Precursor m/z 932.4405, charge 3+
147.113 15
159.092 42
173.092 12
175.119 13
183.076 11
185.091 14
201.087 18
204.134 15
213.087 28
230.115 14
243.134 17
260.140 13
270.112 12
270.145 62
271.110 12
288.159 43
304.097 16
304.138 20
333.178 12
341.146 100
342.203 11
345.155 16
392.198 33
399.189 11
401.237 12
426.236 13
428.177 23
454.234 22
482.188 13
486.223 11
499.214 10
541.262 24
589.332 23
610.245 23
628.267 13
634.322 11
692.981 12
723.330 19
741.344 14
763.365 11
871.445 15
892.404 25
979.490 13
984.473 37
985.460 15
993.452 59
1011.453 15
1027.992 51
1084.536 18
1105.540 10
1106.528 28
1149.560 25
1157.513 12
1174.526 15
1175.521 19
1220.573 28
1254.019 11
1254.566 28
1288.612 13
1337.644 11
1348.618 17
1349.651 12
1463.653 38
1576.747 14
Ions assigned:
147.113,y_1
173.092,a_2
183.076,b_2-H2O
201.087,b_2
204.134,y_2
270.112,b_3-H2O
333.178,y_3
341.146,int PDQ
399.189,int PVSD
426.236,int QISP
428.177,int SPDQ
454.234,int PDQI
482.188,b_5-H2O
541.262,int PDQIS
589.332,y_5
610.245,b_6-H2O
628.267,b_6
723.330,b_7-H2O
741.344,b_7
979.490,y_8
984.473,y_18 2+
1027.992,y_19 2+
1084.536,y_20 2+
Assignment: EASPDQISPVSDMTSTGLFQDKQEGK, probability 90%
Mods: none
Bond coverage: 9 of 25
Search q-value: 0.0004
From protein: Microtubule associated protein 1B (MAP1B, A0A3Q1MTY6)
Protein's organism: Bos taurus
Precursor neutral mass: 2794.300 Da

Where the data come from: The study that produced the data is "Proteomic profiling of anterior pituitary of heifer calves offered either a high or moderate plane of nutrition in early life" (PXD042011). organism=Bos taurus. Digest: trypsin. Mass spectrometer: Q Exactive HF. Fragmentation method: HCD.